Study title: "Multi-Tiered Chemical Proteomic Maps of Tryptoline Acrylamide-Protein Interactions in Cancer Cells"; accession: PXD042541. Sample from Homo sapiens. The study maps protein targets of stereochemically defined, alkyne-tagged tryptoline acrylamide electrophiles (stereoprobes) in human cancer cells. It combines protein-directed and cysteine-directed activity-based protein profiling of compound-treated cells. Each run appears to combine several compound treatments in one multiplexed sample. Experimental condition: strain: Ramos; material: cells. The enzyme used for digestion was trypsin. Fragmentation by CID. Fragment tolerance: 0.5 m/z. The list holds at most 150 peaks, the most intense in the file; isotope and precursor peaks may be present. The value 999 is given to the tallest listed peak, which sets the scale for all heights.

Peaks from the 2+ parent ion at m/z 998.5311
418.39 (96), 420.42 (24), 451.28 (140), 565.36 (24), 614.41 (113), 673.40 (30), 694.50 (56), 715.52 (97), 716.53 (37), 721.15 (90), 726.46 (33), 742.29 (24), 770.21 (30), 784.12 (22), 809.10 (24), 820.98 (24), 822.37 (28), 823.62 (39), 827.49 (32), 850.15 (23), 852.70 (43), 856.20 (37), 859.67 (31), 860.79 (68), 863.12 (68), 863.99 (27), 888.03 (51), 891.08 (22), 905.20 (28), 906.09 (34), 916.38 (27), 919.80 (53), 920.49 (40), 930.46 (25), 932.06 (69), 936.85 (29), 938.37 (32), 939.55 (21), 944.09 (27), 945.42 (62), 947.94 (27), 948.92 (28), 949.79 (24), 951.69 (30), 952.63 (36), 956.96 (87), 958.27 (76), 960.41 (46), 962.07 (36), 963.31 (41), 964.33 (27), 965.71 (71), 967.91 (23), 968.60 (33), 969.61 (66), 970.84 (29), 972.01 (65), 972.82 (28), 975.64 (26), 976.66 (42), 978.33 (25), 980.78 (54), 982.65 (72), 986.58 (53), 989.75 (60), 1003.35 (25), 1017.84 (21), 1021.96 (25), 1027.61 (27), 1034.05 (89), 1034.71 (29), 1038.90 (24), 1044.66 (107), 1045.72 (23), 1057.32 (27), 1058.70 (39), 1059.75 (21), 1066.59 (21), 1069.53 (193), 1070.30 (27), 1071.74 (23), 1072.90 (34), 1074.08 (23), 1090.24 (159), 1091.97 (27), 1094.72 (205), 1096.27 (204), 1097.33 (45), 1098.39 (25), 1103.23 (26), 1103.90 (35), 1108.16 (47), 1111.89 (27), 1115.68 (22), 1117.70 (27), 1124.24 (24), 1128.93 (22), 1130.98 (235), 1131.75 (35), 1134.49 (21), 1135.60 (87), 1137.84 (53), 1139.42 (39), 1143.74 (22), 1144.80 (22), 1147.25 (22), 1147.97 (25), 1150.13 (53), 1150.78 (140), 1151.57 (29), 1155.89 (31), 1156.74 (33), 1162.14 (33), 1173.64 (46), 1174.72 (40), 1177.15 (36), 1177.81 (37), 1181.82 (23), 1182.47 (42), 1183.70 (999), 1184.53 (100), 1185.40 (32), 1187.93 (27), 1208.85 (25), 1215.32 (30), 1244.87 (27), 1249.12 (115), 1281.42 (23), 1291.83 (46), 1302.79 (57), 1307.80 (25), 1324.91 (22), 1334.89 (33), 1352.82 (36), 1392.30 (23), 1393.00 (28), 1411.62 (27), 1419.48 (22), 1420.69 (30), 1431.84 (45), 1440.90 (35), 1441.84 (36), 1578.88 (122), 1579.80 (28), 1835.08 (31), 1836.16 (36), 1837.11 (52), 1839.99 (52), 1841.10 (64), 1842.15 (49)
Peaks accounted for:
1044.66: y9
1173.64: y10 +E
1302.79: y11 +E
1431.84: y12 +E
1578.88: y13 +F
418.39: b1 +(tmtpro)-L
565.36: b2 +F
694.50: b3 +E
823.62: b4 +E
952.63: b5 +E
1066.59: b6 +N
1352.82: b9 +ATN
1045.72: y9 13C
1174.72: y10 13C
1579.80: y13 13C
Hits:
- (tmtpro)-LFEEENATNWIGLR: 0.90
PTMs: a TMTpro tag on the N-terminus; Formula: C84[13C]7H139N21[15N]2O27; Theoretical neutral mass: 1995.0386 Da; Precursor error: +4.5 ppm; Matched intensity: 10%; Bond coverage: 7 of 13; From protein: Leucine-rich repeat serine/threonine-protein kinase 1 (LRRK1, Q38SD2); Position in protein: 367-380; Species: Homo sapiens